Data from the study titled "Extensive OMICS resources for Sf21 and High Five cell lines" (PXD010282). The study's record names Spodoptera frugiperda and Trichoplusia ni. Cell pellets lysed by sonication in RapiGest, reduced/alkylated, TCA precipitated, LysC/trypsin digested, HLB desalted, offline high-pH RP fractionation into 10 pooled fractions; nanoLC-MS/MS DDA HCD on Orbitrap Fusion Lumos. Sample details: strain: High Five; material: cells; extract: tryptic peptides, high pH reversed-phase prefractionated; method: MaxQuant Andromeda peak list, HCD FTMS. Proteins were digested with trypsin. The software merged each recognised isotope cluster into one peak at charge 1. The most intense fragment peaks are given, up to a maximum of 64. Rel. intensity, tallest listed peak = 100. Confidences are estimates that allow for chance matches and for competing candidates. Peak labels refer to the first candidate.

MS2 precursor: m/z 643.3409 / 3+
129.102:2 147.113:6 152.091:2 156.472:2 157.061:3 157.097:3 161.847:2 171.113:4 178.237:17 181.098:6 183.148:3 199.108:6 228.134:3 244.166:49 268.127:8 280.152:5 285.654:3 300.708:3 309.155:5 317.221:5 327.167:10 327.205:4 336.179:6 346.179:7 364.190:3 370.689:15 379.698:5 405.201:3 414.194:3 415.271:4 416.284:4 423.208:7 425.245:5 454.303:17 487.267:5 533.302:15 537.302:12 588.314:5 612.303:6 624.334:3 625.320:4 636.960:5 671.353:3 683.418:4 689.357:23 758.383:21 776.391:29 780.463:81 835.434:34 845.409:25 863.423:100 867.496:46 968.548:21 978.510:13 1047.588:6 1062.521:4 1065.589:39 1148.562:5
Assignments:
y1 +K 147.113
y2 +P 244.166
y4 +PI 454.303
y6 +TQ 683.418
y7 +P 780.463
y8 +S 867.496
y9 +T 968.548
y10 +P 1065.589
y10^2 533.302
b4 487.267
b5 +T 588.314
b6 +T 689.357
b7 +S 776.391
b8 +S 863.423
b11 +PTS 1148.562
y1-H2O 129.102
y8-H2O^2 425.245
y10-H2O 1047.588
b5-H2O^2 285.654
b6-H2O 671.353
b6-H2O^2 336.179
b7-H2O 758.383
b7-H2O^2 379.698
b8-H2O 845.409
b8-H2O^2 423.208
a8 835.434
int PT-CO 171.113
int PT-H2O 181.098
int PT 199.108
int PTQ-H2O 309.155
int PTQ 327.167
int TTTT 405.201
int PTQPI 537.302
int PTSPTQ 612.303
Call: RQTTTTSSPTSPTQPIPK, near certain
Precursor mass error: -0.1 ppm; Bonds covered: 12 of 17; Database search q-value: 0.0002; Species: Trichoplusia ni; Measured neutral mass: 1927.001 Da; Order taken from the database: R1-T4, T13-Q14, P15-I16